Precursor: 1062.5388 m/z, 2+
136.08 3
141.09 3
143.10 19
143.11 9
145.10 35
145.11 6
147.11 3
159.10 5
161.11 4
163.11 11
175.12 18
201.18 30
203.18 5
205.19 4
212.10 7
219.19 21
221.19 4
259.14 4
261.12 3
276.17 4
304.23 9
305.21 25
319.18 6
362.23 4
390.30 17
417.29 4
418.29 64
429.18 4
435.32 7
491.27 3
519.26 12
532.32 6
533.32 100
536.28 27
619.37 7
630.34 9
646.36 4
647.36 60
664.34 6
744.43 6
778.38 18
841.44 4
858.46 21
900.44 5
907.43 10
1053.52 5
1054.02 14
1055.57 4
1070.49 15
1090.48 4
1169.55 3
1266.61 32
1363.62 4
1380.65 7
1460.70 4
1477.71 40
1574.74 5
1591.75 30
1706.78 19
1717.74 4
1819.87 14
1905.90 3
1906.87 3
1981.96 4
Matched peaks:
136.08	imm. Y
175.12	y(1)
212.10	int NP
259.14	y(2)-NH3
261.12	int PY
276.17	y(2)
390.30	a(1)
418.29	b(1)
519.26	y(4)-NH3
533.32	b(2)
536.28	y(4)
619.37	a(3)
630.34	b(3)-NH3
647.36	b(3)
664.34	y(5)
744.43	b(4)
778.38	y(6)
841.44	b(5)-NH3
858.46	b(5)
907.43	y(7)
1053.52	precursor-H2O²⁺
1054.02	precursor-NH3²⁺
1070.49	y(8)
1169.55	y(9)
1266.61	y(10)
1363.62	y(11)-NH3
1380.65	y(11)
1477.71	y(12)
1574.74	y(13)-NH3
1591.75	y(13)
1706.78	y(14)
Peptide call: [+304.2054]-IDNPNPVYENQPYTR
Estimated confidence: 99%
Mods: an iTRAQ 8-plex tag on the N-terminus
Elemental formula: C87[13C]7H142N25[15N]O30
Error: +1.9 ppm
Cleavages seen: 13 of 14
Observed mass: 2123.063 Da
Residues whose order the peaks leave open: P12-Y13

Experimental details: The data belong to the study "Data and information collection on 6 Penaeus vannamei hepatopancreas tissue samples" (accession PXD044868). Derived from Penaeus vannamei. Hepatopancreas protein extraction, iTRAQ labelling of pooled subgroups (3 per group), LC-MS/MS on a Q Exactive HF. Sample details: material: hepatopancreas; treatment: white spot syndrome virus infection; time: 12 h post infection. The protease here was trypsin. Tandem mass spectra were obtained on Q Exactive HF.